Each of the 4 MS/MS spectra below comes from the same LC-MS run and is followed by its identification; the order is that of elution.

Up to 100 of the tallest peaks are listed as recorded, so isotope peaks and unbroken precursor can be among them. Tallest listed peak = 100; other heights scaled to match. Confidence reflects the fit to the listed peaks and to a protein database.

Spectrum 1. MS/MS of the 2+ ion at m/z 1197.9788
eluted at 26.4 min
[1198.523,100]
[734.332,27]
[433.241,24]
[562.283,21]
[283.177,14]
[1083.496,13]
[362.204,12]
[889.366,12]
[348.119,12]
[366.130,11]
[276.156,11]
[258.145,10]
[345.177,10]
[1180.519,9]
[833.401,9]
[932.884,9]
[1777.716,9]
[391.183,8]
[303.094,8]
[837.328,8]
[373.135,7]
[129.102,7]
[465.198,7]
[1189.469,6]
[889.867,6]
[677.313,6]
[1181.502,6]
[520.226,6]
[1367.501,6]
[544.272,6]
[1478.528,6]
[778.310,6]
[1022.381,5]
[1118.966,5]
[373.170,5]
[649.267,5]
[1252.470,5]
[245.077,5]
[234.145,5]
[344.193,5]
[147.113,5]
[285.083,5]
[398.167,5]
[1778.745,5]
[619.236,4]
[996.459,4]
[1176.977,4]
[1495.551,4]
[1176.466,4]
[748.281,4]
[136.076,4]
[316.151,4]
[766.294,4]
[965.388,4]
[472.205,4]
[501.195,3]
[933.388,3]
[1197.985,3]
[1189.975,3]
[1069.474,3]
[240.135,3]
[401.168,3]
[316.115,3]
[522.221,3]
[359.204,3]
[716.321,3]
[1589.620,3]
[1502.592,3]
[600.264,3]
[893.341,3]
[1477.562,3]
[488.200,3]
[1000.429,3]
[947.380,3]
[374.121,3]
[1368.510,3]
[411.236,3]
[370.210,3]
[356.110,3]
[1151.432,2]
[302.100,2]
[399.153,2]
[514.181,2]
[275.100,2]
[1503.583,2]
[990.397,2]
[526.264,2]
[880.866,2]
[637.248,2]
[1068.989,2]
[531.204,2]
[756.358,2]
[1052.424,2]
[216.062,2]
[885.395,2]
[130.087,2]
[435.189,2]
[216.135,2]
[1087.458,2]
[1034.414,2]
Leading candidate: (+43.01)-N(+0.98)GSLDSPGKQDTEEDEEEDEK
Reliability: 99%
Mass error: -1.5 ppm | Taxon: Homo sapiens | Observed mass: 2393.943 Da
Annotated peaks:
int PGK: 283.177
y15^2: 889.366
y2: 276.156
y2-H2O: 258.145
y16^2: 932.884
y15: 1777.716
y3: 391.183
b3: 303.094
y1-H2O: 129.102
parent-NH3^2: 1189.469
y15^2 M+1: 889.867
y4: 520.226
y11: 1367.501
y12-NH3: 1478.528
y6: 778.310
y8: 1022.381
y20^2: 1118.966
y3-H2O: 373.170
y5: 649.267
y10: 1252.470
y1: 147.113
b3-H2O: 285.083
b4-H2O: 398.167
y12: 1495.551
y12^2: 748.281
int SLD: 316.151
y16^2 M+1: 933.388
parent^2: 1197.985
parent-NH3^2 M+1: 1189.975
y7: 893.341
int EED: 374.121
y11 M+1: 1368.510
int PGKQ: 411.236
int SPGK: 370.210
int EED-H2O: 356.110
y9: 1151.432
b4-NH3: 399.153
b5-NH3: 514.181
a3: 275.100
y17^2: 990.397
int PGKQD: 526.264
b5: 531.204
b2: 216.062
y1-NH3: 130.087

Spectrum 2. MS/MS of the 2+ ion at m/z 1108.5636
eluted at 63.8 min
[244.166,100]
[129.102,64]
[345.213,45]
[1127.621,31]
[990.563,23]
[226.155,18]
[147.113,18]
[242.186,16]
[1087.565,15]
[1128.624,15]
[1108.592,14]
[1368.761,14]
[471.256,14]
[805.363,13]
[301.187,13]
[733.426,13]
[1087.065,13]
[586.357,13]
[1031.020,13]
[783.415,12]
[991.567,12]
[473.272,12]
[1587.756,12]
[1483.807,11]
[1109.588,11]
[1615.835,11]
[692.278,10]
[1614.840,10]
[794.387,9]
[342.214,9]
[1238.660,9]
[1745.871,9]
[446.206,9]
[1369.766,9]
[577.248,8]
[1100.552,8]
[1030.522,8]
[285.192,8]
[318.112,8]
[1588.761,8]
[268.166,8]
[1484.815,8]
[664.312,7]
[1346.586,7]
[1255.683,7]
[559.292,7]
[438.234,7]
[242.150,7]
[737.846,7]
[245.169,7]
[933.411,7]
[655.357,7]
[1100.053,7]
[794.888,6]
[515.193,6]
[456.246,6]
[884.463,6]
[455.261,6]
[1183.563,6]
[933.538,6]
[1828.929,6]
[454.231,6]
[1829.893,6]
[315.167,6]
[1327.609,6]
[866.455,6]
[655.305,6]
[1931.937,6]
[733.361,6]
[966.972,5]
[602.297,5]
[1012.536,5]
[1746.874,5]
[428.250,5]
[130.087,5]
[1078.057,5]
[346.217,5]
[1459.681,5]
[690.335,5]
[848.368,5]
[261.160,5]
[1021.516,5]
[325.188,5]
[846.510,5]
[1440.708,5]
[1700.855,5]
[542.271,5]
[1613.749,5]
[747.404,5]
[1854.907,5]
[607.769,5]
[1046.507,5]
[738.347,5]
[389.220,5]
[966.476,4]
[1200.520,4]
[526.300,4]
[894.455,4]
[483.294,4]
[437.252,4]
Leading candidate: (+43.01)-LKGEMMDLQHGSLFLQTPK
Reliability: 99%
Mass error: -0.1 ppm | Taxon: Homo sapiens | Observed mass: 2215.113 Da
Annotated peaks:
y2: 244.166
a1: 129.102
y3: 345.213
y10: 1127.621
y9: 990.563
y2-H2O: 226.155
y1: 147.113
y10 M+1: 1128.624
y12: 1368.761
b4: 471.256
y6: 733.426
y5: 586.357
y18^2 M+1: 1031.020
y9 M+1: 991.567
y4: 473.272
y14 M+1: 1615.835
y14: 1614.840
b3: 342.214
y11-NH3: 1238.660
y15: 1745.871
int KGEM: 446.206
y12 M+1: 1369.766
parent-NH3^2 M+1: 1100.552
y18^2: 1030.522
b2: 285.192
int GEM: 318.112
b2-NH3: 268.166
y11: 1255.683
int LQ: 242.150
y2 M+1: 245.169
parent-NH3^2: 1100.053
y4-NH3: 456.246
y4-H2O: 455.261
y8: 933.538
b4-NH3: 454.231
int KGE: 315.167
y17: 1931.937
y17^2 M+1: 966.972
b5: 602.297
y15 M+1: 1746.874
y1-NH3: 130.087
y3 M+1: 346.217
b7: 848.368
int LF: 261.160
y18-H2O^2: 1021.516
b3-NH3: 325.188
y7: 846.510
b14-NH3: 1613.749
int FLQ: 389.220
y17^2: 966.476

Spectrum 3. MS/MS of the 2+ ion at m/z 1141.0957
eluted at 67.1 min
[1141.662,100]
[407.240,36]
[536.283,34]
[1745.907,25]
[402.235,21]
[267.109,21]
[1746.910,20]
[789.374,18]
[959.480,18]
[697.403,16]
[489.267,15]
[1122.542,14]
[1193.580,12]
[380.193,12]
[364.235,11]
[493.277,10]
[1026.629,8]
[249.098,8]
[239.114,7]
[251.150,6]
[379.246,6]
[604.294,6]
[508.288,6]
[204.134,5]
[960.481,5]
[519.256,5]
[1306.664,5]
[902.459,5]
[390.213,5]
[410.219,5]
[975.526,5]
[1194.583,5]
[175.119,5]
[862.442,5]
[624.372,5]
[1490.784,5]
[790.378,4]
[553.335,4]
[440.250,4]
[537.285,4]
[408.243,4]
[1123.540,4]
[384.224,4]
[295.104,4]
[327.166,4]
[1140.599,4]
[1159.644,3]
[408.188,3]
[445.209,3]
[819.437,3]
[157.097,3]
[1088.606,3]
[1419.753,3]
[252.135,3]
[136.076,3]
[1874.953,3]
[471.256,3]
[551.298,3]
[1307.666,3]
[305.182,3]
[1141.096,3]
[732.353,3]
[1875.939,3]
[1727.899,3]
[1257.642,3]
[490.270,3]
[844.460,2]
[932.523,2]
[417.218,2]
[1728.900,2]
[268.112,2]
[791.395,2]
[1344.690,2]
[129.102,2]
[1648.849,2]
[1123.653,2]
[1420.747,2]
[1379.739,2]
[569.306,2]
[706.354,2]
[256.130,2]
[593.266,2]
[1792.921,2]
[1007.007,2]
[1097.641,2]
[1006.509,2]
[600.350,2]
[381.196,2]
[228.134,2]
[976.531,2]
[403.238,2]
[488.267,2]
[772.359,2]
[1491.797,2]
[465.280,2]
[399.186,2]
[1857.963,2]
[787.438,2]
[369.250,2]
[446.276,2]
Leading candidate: (+43.01)-LIHEPSAALLAYGIGQDSPTGK
Reliability: 99%
Mass error: +0.8 ppm | Taxon: Homo sapiens | Observed mass: 2280.177 Da
Annotated peaks:
b3: 407.240
b4: 536.283
y18: 1745.907
y4: 402.235
int HE: 267.109
y18 M+1: 1746.910
y8: 789.374
y10: 959.480
y5: 489.267
y11: 1122.542
y12: 1193.580
int IHE: 380.193
int HE-H2O: 249.098
int HE-CO: 239.114
int IH: 251.150
a3: 379.246
y6: 604.294
a4: 508.288
y2: 204.134
y10 M+1: 960.481
y13: 1306.664
y9: 902.459
b9: 975.526
y12 M+1: 1194.583
b8: 862.442
y15: 1490.784
y8 M+1: 790.378
int PSAALL: 553.335
int PSAAL: 440.250
b4 M+1: 537.285
b3 M+1: 408.243
y11 M+1: 1123.540
y4-H2O: 384.224
int PSAA: 327.166
b11: 1159.644
b1: 157.097
b10: 1088.606
y14: 1419.753
imm Y: 136.076
y19: 1874.953
y5-H2O: 471.256
y13 M+1: 1307.666
y3: 305.182
parent^2: 1141.096
y7: 732.353
y18-H2O: 1727.899
y5 M+1: 490.270
y18-H2O M+1: 1728.900
int HE M+1: 268.112
a1: 129.102
y17: 1648.849
y14 M+1: 1420.747
b13: 1379.739
int PSA: 256.130
b17: 1792.921
y20^2 M+1: 1007.007
y20^2: 1006.509
int IHE M+1: 381.196
int GIG: 228.134
b9 M+1: 976.531
y4 M+1: 403.238
y15 M+1: 1491.797
int AALL: 369.250

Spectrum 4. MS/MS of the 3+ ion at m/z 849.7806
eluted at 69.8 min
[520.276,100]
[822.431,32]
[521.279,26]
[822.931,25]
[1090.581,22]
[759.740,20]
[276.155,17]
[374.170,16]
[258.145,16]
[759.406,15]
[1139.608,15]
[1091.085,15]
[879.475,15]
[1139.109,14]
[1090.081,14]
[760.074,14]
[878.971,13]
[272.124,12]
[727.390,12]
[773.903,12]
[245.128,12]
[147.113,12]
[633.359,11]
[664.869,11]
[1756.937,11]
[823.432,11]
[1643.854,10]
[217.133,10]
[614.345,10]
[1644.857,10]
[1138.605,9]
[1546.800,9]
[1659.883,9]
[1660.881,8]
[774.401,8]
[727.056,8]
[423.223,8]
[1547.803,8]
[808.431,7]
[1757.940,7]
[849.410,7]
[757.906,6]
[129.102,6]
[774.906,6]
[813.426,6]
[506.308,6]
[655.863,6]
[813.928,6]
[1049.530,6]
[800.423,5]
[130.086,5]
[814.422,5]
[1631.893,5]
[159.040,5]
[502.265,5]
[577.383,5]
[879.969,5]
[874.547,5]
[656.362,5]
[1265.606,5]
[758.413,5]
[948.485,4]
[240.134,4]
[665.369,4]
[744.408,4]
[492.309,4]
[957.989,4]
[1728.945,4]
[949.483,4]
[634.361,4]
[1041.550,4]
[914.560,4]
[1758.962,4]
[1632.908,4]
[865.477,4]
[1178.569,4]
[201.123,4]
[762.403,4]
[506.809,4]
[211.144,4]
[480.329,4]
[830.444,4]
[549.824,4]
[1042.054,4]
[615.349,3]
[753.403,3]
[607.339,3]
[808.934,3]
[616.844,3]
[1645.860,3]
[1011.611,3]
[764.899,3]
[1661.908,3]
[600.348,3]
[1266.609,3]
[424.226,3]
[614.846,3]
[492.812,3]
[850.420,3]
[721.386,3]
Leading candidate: (+43.01)-DIPPILRPSLHSETWEIPFEK
Reliability: 99%
Mass error: +1.2 ppm | Taxon: Homo sapiens | Observed mass: 2546.320 Da
Annotated peaks:
y4: 520.276
y4 M+1: 521.279
y18^2 M+1: 1090.581
y19^3 M+1: 759.740
y2: 276.155
int PFE: 374.170
y2-H2O: 258.145
y19^3: 759.406
y19^2 M+2: 1139.608
y18^2 M+2: 1091.085
y19^2 M+1: 1139.109
y18^2: 1090.081
y19^3 M+2: 760.074
b2: 272.124
y18^3 M+1: 727.390
int PF: 245.128
y1: 147.113
y5: 633.359
int PF-CO: 217.133
y19^2: 1138.605
y18^3: 727.056
y3: 423.223
y1-H2O: 129.102
y8: 1049.530
b14^2: 800.423
y1-NH3: 130.086
b1: 159.040
y4-H2O: 502.265
int PPILR: 577.383
y10: 1265.606
y7: 948.485
b16^2: 957.989
y7 M+1: 949.483
y5 M+1: 634.361
y17^2: 1041.550
y9: 1178.569
int SL: 201.123
y6: 762.403
int IP: 211.144
int PILR: 480.329
y17^2 M+1: 1042.054
y10 M+1: 1266.609
y3 M+1: 424.226

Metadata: The sample originates from Homo sapiens. Conditions of this sample: clinical group: histologically normal; time: adult; material: CD4+ T cells; extract: basic reversed-phase peptide fractionation; method: basic reversed-phase fractionation, LTQ Orbitrap Elite; fraction: 13. Enzyme used for proteolysis: trypsin. Fragmentation was carried out by HCD.